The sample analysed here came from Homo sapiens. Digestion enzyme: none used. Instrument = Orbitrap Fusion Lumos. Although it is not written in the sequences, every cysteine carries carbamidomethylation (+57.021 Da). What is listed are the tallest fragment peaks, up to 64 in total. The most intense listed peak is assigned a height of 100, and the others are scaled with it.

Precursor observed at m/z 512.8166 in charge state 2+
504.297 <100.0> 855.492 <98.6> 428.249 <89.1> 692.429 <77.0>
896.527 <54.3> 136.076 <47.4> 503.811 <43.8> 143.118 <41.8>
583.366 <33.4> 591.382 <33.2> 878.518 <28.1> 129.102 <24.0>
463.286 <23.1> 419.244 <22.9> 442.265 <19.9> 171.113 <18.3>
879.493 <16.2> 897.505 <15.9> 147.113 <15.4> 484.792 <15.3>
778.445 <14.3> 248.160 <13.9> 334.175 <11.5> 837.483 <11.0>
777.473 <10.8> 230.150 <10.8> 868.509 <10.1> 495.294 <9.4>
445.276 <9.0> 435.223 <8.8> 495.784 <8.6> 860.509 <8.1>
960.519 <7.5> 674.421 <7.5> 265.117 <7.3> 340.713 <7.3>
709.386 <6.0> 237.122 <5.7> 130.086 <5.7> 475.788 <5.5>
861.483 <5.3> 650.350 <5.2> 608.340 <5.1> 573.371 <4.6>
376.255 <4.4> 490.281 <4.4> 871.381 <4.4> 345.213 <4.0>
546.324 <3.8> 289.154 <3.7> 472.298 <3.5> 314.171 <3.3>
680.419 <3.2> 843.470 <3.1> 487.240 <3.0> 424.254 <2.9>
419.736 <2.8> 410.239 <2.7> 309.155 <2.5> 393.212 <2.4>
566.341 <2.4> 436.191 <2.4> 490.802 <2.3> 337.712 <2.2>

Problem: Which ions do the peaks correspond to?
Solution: y1 +K = 147.113, y2 +T = 248.160, y3 +P = 345.213, y4 +P = 442.265, b5 = 583.366, b6 +P = 680.419, b6++ = 340.713, b7 +P = 777.473, b8 +T = 878.518, y1-H2O = 129.102, y1-NH3 = 130.086, y2-H2O = 230.150, y4-H2O = 424.254, b5-NH3 = 566.341, b8-H2O = 860.509, prec-H2O++ = 503.811, prec-NH3++ = 504.297

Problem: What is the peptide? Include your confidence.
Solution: RLQGKPPTK - very high, 99%
Probably mixed in: GLYTKSKTK, 2+, precursor 513.30. Ions: b2 = 171.113, b3 = 334.175, y3 = 376.255, b4 = 435.223, y4 = 463.286, y5 = 591.382, b6 = 650.350, y6 = 692.429, b7 = 778.445, y7 = 855.492, b8 = 879.493